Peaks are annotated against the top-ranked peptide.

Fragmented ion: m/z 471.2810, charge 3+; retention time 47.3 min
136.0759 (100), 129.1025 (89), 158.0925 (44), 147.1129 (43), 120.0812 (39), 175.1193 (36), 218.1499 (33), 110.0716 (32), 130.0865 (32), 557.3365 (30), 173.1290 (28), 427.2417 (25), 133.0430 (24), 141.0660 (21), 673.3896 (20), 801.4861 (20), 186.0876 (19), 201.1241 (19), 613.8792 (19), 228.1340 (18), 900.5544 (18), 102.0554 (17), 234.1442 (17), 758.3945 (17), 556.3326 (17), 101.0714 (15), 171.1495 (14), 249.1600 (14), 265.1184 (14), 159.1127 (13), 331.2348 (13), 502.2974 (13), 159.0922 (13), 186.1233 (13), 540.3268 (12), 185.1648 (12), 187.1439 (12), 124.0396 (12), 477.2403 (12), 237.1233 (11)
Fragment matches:
m/z 129.1025: y1-18
m/z 158.0925: a2
m/z 147.1129: y1
m/z 218.1499: y2
m/z 130.0865: y1-17
m/z 557.3365: y10^2
m/z 673.3896: y6
m/z 801.4861: y7
m/z 186.0876: b2
m/z 201.1241: y2-17
m/z 613.8792: y11^2
m/z 900.5544: y8
m/z 331.2348: y3
ID: NALNVVKNDLIAK (0.99)
Modifications: none
Chemical formula: C62H110N18O19
Theoretical neutral mass: 1410.8195 Da
Precursor error: +1.2 ppm
Explained intensity: 41%
Cleavages seen: 8 of 12
Neutral mass: 1410.821 Da

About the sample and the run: Organisms in this study: Homo sapiens and Mus musculus. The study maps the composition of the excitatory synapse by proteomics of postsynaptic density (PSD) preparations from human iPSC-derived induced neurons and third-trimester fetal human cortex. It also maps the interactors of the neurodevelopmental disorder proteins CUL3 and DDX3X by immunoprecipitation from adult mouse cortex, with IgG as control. Sample details: strain: hiPSC-derived induced neurons; material: induced neurons; time: 3 weeks; extract: postsynaptic density fraction. Digestion enzyme: trypsin. For these measurements the instrument was Q Exactive and fragmentation was done by HCD.